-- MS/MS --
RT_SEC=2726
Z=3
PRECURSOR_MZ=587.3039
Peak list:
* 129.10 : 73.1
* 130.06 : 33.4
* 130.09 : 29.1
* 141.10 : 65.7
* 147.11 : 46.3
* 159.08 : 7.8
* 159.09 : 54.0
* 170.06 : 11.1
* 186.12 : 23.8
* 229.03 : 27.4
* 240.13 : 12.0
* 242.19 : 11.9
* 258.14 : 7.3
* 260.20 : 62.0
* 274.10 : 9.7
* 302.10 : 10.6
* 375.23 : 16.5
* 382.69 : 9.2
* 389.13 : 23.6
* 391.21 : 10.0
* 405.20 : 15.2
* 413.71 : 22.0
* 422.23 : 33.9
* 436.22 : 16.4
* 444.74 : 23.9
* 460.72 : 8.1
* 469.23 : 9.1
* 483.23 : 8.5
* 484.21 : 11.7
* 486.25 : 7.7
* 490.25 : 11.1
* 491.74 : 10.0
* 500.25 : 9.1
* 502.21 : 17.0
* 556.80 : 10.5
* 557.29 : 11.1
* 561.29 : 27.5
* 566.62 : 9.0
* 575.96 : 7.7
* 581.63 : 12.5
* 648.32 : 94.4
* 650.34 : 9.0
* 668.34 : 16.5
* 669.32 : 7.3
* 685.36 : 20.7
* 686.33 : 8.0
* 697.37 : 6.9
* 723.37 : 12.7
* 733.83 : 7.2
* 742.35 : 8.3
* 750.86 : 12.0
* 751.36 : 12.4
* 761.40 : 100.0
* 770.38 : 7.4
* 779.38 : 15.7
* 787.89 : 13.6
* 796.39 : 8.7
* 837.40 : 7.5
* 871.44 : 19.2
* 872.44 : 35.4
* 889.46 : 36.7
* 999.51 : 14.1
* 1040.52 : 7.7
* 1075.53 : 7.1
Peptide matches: {"[Carbamidomethyl]-KEKNQWQLSADDLK": "more likely than not, 65%", "K[Carbamidomethyl]EKNQWQLSADDLK": "less likely, 20%"}
Protein match: 2',3'-cyclic-nucleotide 3'-phosphodiesterase (CNP, P09543)
Residues: 162-175
Protein's organism: Homo sapiens
Measured neutral mass: 1758.890 Da
Fragment assignments under the best match: 147.11 [y1] | 260.20 [y2] | 375.23 [y3] | 490.25 [y4] | 561.29 [y5] | 648.32 [y6] | 761.40 [y7] | 889.46 [y8] | 1075.53 [y9] | 723.37 [y12 2+] | 787.89 [y13 2+] | 186.12 [b1] | 557.29 [b4] | 685.36 [b5] | 871.44 [b6] | 436.22 [b6 2+] | 999.51 [b7] | 500.25 [b7 2+] | 556.80 [b8 2+] | 750.86 [b12 2+] | 129.10 [y1-H2O] | 130.09 [y1-NH3] | 242.19 [y2-H2O] | 872.44 [y8-NH3] | 779.38 [y13-NH3 2+] | 668.34 [b5-NH3] | 491.74 [b7-NH3 2+] | 742.35 [b12-NH3 2+] | 581.63 [parent-NH3 3+] | 159.08 [int. SA] | 240.13 [int. EK-H2O] | 258.14 [int. EK] | 274.10 [int. SAD] | 302.10 [int. ADD] | 389.13 [int. SADD] | 159.09 [Imm-W] | 751.36 [b12 2+ isotope]

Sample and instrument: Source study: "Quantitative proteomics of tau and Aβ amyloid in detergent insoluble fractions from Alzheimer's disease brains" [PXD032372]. The sample was prepared from Homo sapiens. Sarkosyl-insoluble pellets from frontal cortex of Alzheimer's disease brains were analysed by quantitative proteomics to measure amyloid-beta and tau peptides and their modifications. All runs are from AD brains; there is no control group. Sample conditions: material: frontal cortex; clinical group: Alzheimer's disease. The protein sample was treated with Lys-N for digestion. Instrument and fragmentation method: Orbitrap Eclipse, HCD.